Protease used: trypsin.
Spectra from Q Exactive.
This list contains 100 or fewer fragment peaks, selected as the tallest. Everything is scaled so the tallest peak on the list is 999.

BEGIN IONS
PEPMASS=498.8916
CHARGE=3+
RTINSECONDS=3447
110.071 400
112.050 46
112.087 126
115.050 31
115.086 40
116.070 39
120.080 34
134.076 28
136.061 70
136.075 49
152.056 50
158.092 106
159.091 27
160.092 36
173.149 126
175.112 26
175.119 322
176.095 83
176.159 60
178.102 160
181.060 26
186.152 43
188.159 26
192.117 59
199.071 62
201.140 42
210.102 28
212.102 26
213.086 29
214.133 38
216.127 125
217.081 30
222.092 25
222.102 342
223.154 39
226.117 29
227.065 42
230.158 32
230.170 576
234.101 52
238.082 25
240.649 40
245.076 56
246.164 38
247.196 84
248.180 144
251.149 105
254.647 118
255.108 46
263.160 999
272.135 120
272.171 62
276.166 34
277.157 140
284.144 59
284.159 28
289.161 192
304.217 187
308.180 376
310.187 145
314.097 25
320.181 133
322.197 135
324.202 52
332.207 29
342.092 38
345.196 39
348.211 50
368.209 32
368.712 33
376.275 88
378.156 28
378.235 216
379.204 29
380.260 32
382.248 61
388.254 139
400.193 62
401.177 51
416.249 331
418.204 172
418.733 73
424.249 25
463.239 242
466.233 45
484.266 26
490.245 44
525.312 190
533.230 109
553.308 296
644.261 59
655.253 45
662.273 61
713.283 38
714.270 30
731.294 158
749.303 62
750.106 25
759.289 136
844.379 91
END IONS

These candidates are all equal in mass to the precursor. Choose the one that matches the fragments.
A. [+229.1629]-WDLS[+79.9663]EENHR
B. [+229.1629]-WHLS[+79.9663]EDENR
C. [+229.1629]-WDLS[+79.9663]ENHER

B: [+229.1629]-WHLS[+79.9663]EDENR. How many b and y ions does each candidate match? 2 for A, 8 for B and 2 for C.

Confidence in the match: 0.99
Fragment ions: immonium H = 110.071, immonium R-NH3 = 112.087, y1-NH3 = 158.092, immonium W = 159.091, y1 = 175.119, cleaved tag = 230.170, y2-NH3 = 272.135, b2(2+) = 277.157, y2 = 289.161, b4-H3PO4(2+) = 368.209, a1 = 388.254, y3-H2O = 400.193, y3-NH3 = 401.177, b1 = 416.249, y3 = 418.204, parent-H3PO4(3+) = 466.233, b6-H3PO4(2+) = 490.245, a2 = 525.312, y4 = 533.230, b2 = 553.308, y5-H2O = 644.261, y5 = 662.273, y6-H3PO4 = 731.294, y7-H3PO4 = 844.379